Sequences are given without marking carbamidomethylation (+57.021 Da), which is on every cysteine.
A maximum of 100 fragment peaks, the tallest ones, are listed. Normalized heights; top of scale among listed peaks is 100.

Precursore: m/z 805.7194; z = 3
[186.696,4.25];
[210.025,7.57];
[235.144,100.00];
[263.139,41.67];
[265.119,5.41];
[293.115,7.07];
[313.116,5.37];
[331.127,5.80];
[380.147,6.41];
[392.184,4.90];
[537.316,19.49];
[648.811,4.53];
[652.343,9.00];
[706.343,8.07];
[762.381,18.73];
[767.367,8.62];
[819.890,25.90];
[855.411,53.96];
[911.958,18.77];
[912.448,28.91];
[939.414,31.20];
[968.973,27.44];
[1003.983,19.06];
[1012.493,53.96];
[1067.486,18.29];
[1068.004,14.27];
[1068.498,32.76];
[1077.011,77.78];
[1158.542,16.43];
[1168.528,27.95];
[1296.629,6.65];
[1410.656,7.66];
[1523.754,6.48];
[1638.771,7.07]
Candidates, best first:
* VYESNLADLNKTQGDDDAYRK	0.99
Measured neutral mass: 2414.136 Da
Residues whose order the peaks leave open: G14-D15, A18-K21
Labelled peaks:
- y4+, 537.316
- y5+, 652.343
- y6+, 767.367
- y8+, 939.414
- y9+, 1067.486
- y10+, 1168.528
- y11+, 1296.629
- y11++, 648.811
- y12+, 1410.656
- y13+, 1523.754
- y13++, 762.381
- y14+, 1638.771
- y14++, 819.890
- y15++, 855.411
- y16++, 911.958
- y17++, 968.973
- y18++, 1012.493
- y19++, 1077.011
- y20++, 1158.542
- b2+, 263.139
- b3+, 392.184
- b6+, 706.343
- y18-NH3++, 1003.983
- y19-H2O++, 1068.004
- y19-NH3++, 1068.498
- a2+, 235.144
- internal YE-CO, 265.119
- internal YE, 293.115
- internal ESN-H2O, 313.116
- internal ESN, 331.127
- internal YES, 380.147

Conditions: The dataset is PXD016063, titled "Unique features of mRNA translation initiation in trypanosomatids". Organisms in this study: Leishmania tarentolae and Trypanosoma cruzi strain CL Brener. enzyme=trypsin. These spectra were measured on Q Exactive.